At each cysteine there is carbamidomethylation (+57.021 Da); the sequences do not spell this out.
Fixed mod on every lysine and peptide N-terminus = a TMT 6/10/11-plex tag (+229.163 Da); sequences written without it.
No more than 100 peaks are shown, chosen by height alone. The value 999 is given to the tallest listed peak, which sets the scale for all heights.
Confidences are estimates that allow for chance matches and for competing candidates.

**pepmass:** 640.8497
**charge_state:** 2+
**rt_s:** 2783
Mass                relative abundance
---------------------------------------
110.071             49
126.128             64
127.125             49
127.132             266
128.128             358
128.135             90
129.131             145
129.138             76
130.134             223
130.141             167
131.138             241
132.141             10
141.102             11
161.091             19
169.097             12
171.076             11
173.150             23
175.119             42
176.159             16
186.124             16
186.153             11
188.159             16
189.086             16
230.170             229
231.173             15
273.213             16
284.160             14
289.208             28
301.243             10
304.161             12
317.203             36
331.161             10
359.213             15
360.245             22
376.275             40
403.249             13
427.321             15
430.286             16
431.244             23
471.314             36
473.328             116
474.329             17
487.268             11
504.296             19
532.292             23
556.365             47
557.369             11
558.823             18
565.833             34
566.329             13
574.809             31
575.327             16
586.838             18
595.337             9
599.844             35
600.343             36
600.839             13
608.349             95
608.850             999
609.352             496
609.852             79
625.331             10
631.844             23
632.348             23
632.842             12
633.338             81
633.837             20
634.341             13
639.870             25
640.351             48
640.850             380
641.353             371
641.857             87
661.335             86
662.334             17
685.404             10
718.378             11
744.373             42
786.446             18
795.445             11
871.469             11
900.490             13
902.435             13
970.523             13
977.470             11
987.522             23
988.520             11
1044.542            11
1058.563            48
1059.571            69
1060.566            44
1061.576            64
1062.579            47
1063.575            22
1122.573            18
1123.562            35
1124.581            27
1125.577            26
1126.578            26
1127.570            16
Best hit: SNTEM(ox)PK, strong
Monoisotopic mass: 1279.6848 Da; Error: +0.1 ppm; Share of listed intensity explained: 78%; Cleavages seen: 6 of 6; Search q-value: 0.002; Order taken from the database: none
Annotation: 126.128 = tag reporter, 127.125 = tag reporter, 127.132 = tag reporter, 128.128 = tag reporter, 128.135 = tag reporter, 129.131 = tag reporter, 129.138 = tag reporter, 130.134 = tag reporter, 130.141 = tag reporter, 131.138 = tag reporter, 132.141 = tag reporter M+1, 230.170 = intact tag, 231.173 = intact tag M+1, 289.208 = a1, 317.203 = b1, 376.275 = y1, 403.249 = a2, 431.244 = b2, 473.328 = y2, 474.329 = y2 M+1, 504.296 = a3, 532.292 = b3, 556.365 = y3-CH4SO, 557.369 = y3-CH4SO M+1, 608.850 = precursor-CH4SO^2, 609.352 = precursor-CH4SO^2 M+1, 609.852 = precursor-CH4SO^2 M+2, 631.844 = precursor-H2O^2, 632.348 = precursor-H2O^2 M+1, 633.338 = a4, 634.341 = a4 M+1, 640.850 = precursor^2, 641.353 = precursor^2 M+1, 641.857 = precursor^2 M+2, 661.335 = b4, 662.334 = b4 M+1, 685.404 = y4-CH4SO, 744.373 = b5-CH4SO

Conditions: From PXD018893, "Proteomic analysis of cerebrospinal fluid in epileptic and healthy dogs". Sample origin: Canis lupus familiaris. Recorded for this sample: material: cerebrospinal fluid. Digestion enzyme: trypsin. Source instrument: Q Exactive Plus.